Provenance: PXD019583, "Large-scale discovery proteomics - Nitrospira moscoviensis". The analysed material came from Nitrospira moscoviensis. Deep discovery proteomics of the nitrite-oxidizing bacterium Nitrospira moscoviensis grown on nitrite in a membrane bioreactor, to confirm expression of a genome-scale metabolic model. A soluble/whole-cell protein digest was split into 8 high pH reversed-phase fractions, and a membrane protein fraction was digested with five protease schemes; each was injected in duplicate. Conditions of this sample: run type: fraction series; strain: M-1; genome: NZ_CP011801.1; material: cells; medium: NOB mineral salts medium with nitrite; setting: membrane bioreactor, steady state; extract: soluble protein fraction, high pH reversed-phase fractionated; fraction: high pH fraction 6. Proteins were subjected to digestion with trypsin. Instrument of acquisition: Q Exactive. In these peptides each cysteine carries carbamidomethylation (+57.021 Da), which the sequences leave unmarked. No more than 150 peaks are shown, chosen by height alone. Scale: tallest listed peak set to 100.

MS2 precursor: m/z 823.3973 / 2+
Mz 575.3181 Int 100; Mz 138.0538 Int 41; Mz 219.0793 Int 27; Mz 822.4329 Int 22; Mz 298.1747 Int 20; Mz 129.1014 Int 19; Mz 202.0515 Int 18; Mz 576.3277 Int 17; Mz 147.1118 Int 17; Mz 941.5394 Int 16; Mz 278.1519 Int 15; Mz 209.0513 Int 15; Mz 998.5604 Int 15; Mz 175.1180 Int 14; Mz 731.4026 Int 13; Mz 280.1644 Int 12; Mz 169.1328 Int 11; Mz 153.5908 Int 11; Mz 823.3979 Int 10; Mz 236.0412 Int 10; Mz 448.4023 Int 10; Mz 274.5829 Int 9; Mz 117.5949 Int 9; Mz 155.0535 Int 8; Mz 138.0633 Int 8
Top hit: AM[+15.9949]EGDQGPLGVPSIMK, probability 0.90
Molecular formula: C69H116N18O24S2 | Calculated monoisotopic mass: 1644.7851 Da | Mass error: -3.1 ppm | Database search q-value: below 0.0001 | Protein match: Elongation factor Tu (tufB, A0A0K2G9S8) | Species: Nitrospira moscoviensis | Measured neutral mass: 1644.780 Da
Labelled peaks:
y1-H2O 129.1014
y1 147.1118
b2 219.0793
y2 278.1519
int(PSI-H2O) 280.1644
int(PSI) 298.1747
y5 575.3181
y7 731.4026
prec++ 823.3979
y9 941.5394
y10 998.5604